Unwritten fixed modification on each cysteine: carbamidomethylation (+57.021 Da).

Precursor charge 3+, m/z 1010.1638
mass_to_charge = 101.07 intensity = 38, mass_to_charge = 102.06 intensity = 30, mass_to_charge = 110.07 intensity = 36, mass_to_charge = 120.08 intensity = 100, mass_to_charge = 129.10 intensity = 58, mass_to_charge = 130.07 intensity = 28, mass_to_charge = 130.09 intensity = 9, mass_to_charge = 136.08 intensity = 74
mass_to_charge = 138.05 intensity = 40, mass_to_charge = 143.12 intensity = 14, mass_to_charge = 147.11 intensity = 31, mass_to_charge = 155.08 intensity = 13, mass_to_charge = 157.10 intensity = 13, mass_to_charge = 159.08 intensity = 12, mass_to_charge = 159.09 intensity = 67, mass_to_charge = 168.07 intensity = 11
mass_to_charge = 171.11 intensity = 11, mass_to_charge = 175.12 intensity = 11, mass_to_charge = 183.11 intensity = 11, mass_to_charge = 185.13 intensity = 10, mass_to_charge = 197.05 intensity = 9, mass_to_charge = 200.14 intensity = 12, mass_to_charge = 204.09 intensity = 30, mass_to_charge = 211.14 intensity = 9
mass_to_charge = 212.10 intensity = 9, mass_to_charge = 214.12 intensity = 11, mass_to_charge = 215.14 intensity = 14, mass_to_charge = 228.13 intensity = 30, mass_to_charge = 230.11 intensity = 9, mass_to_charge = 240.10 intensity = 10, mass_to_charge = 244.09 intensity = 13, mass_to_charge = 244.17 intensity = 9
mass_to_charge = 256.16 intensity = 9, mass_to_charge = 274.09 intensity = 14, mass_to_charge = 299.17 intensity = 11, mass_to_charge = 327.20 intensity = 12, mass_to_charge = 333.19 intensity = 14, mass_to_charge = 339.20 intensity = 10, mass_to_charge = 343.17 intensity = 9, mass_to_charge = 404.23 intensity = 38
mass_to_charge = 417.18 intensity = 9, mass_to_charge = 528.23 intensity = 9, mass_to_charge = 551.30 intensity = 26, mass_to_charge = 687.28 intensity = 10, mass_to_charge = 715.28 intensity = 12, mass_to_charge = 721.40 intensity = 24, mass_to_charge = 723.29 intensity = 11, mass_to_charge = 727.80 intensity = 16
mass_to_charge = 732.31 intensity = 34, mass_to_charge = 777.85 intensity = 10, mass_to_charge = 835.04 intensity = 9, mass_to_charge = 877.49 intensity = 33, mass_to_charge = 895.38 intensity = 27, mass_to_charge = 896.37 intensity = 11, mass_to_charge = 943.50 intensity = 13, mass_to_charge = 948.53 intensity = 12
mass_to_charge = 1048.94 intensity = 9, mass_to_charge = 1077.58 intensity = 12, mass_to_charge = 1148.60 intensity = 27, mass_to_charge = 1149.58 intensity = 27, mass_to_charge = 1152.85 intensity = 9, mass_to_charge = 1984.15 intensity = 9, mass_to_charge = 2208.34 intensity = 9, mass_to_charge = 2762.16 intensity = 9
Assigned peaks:
147.11,y1
333.19,y2
404.23,y3
551.30,y4
721.40,y6
877.49,y8
948.53,y9
1077.58,y10
1148.60,y11
732.31,b6
895.38,b7
129.10,y1-H2O
130.09,y1-NH3
715.28,b6-NH3
143.12,int(VA-CO)
157.10,int(GV)
171.11,int(VA)
185.13,int(AL)
200.14,int(NI-CO)
212.10,int(TQ-H2O)
214.12,int(AAA)
228.13,int(NI)
230.11,int(TQ)
244.09,int(NE)
256.16,int(AAL)
299.17,int(AGVA)
327.20,int(AAAL)
101.07,Imm-Q
102.06,Imm-E
120.08,Imm-F
136.08,Imm-Y
159.09,Imm-W
Possible identities:
1. WSACNIYSTQNEVAAALAEAGVAVFAWK selected as M+1 (90%)
Modifications: only the fixed ones; Elemental formula: C137H203N35O41S; Monoisotopic mass: 3026.4596 Da; Share of listed intensity explained: 65%; Backbone bonds with an ion: 11 of 27; Order taken from the database: W1-I6, S8-L17, G21-V22, A23-V24

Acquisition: The biological source of the sample is Homo sapiens. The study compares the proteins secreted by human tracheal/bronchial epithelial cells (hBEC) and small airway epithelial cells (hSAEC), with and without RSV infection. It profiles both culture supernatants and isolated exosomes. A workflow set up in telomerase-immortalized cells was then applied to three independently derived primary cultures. Sample details: material: exosomes. Digestion: trypsin. MS/MS fragmentation: HCD.